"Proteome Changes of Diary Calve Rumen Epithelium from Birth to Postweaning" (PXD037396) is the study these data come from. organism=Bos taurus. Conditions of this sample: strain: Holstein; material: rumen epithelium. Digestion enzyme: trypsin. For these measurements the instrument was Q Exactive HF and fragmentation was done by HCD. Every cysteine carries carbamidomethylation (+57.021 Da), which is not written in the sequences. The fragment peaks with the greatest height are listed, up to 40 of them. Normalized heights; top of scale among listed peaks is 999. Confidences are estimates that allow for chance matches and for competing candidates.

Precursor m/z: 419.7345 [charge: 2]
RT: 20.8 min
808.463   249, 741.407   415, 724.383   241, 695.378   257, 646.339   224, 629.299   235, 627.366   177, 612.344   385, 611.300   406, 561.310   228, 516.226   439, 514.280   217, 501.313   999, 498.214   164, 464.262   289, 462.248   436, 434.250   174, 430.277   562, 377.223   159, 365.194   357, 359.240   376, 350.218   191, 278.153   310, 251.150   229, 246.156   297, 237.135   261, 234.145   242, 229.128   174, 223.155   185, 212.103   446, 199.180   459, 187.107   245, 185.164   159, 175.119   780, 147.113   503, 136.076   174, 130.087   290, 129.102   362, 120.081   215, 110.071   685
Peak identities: [(147.113, "y1 +K"), (278.153, "y2 +M"), (377.223, "y3 +V"), (514.280, "y4 +H"), (627.366, "y5 +L"), (741.407, "y6 +N"), (212.103, "b2 +PN"), (462.248, "b4 +LH"), (561.310, "b5 +V"), (129.102, "y1-H2O"), (130.087, "y1-NH3"), (724.383, "y6-NH3"), (434.250, "a4"), (350.218, "int. LHV"), (365.194, "int. NLH"), (464.262, "int. NLHV"), (110.071, "H immonium")]
Top hit: PNLHVMK
Assignment confidence: 0.99
Theoretical neutral mass: 837.4531 Da
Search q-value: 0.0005
Source protein: Small ribosomal subunit protein eS10 (RPS10, Q3T0F4)
Position in protein: 41-47
Taxon: Bos taurus
Precursor neutral mass: 837.454 Da
Specificity: one end was not made by the enzyme
Stretches of unproven order: none